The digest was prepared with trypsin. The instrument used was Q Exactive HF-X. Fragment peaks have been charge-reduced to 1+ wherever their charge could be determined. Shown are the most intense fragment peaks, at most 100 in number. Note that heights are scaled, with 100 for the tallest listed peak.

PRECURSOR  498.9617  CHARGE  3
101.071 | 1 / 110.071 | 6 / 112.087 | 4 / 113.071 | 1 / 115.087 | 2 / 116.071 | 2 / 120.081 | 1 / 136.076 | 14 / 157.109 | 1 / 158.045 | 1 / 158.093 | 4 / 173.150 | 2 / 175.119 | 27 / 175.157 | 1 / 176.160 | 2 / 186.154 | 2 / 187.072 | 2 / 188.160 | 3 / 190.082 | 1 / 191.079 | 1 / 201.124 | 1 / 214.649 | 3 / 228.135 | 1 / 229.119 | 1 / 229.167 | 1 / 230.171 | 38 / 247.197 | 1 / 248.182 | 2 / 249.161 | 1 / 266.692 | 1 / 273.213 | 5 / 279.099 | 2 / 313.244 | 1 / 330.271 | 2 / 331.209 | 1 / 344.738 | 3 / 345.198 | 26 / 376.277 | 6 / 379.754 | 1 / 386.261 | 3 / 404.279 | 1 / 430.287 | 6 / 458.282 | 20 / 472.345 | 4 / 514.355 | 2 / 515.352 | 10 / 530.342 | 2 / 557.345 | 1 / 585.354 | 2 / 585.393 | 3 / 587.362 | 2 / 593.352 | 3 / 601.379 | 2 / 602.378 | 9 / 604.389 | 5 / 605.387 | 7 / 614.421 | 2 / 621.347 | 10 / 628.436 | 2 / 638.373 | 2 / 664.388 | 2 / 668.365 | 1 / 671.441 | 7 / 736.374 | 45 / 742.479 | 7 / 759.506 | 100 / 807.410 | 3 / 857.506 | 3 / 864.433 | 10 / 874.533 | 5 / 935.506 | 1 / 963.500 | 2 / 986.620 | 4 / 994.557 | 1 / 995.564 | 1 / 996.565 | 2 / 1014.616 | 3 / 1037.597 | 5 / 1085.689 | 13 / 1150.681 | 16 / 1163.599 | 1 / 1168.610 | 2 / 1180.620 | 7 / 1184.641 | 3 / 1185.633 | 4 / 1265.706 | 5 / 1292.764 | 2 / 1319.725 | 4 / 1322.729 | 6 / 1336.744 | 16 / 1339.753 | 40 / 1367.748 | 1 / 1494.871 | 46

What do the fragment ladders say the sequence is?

The precursor, m/z 498.9617 with charge state 3+, has neutral mass 1493.863 Da.

y ions: C-terminus first, starting mass water plus a proton (19.018):
y1 175.119: +156.101 = R
y ion 759.506: +584.387 = an unread stretch
y ion 874.533: +115.027 = D
y ion 1037.597: +163.064 = Y
y ion 1150.681: +113.084 = L/I
Interval from the last y ion to the full peptide (MH+): 344.19 = D with the terminal +229.16

b series, N-terminal residue first, counted from a proton (1.007):
b1 345.198: +344.191 = D with the terminal +229.16
b2 458.282: +113.084 = L/I
b3 621.347: +163.065 = Y
b4 736.374: +115.027 = D
b5 807.410: +71.036 = A
b6 864.433: +57.023 = G
b7 963.500: +99.067 = V
Step from the last b ion to MH+ less water: 513.36 = a mass that would fit K(+229.16) + R

The complement of y 175.119 lies 357.26 from b 963.500: K(+229.16)

[TMT6plex]-DLYDAGVK[TMT6plex]R is the matched peptide, and its calculated mass is 1493.861 Da. Note that the steps do not separate L from I.

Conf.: 99%
Ion assignments: imm R-NH3 = 112.087, imm Y = 136.076, y1-H2O = 157.109, y1-NH3 = 158.093, y1 = 175.119, internal DA = 187.072, internal AGV = 228.135, whole tag = 230.171, y2²⁺ = 266.692, internal YD = 279.099, y4²⁺ = 344.738, b1 = 345.198, a2 = 430.287, b2 = 458.282, internal GVK[TMT6plex] = 514.355, y2-NH3 = 515.352, internal AGVK[TMT6plex] = 585.393, a3 = 593.352, y3-NH3 = 614.421, b3 = 621.347, y4-NH3 = 671.441, b4 = 736.374, y5-NH3 = 742.479, y5 = 759.506, b5 = 807.410, y6-NH3 = 857.506, b6 = 864.433, y6 = 874.533, a7 = 935.506, b7 = 963.500, y7 = 1037.597, y8 = 1150.681, parent = 1494.871